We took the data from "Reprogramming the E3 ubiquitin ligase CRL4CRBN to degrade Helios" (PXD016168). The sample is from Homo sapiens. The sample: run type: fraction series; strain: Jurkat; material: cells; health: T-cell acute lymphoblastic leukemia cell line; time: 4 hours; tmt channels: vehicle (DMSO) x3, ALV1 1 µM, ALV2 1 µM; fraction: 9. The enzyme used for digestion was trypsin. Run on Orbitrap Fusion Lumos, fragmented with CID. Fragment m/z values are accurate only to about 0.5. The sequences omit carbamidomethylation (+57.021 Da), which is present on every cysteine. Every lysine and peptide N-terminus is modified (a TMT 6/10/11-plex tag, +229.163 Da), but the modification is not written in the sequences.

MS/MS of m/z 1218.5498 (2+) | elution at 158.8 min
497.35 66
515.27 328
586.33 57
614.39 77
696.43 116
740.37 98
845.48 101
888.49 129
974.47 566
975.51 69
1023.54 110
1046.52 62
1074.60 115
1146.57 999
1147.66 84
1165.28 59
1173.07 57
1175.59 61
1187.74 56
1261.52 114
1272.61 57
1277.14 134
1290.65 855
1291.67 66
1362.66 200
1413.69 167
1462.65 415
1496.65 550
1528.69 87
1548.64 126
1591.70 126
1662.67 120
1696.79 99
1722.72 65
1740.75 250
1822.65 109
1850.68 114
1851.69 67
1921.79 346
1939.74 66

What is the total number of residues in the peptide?
A total of 19 residues.

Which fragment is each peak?
586.33 -> y5; 845.48 -> y7; 974.47 -> y8; 1146.57 -> y10; 1261.52 -> y11; 1362.66 -> y12; 1548.64 -> y13; 1662.67 -> y14; 1822.65 -> y15; 1921.79 -> y16; 515.27 -> b3; 614.39 -> b4; 888.49 -> b6; 1074.60 -> b7; 1175.59 -> b8; 1290.65 -> b9; 1462.65 -> b11; 1591.70 -> b12; 1722.72 -> b13; 1850.68 -> b14; 696.43 -> y6-H2O; 497.35 -> b3-H2O; 1272.61 -> b9-H2O; 1046.52 -> a7; 975.51 -> y8 M+1; 1147.66 -> y10 M+1; 1291.67 -> b9 M+1; 1851.69 -> b14 M+1

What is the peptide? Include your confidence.
GLDVCNWTDGDEMQWGPAR [0.99]

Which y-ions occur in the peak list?
y5, y7, y8, y10, y11, y12, y13, y14, y15 and y16.

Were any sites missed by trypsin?
No, none.

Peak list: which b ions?
b3, b4, b6, b7, b8, b9, b11, b12, b13 and b14.

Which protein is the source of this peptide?
PAN2-PAN3 deadenylation complex catalytic subunit PAN2 (PAN2, Q504Q3), residues 822 to 840.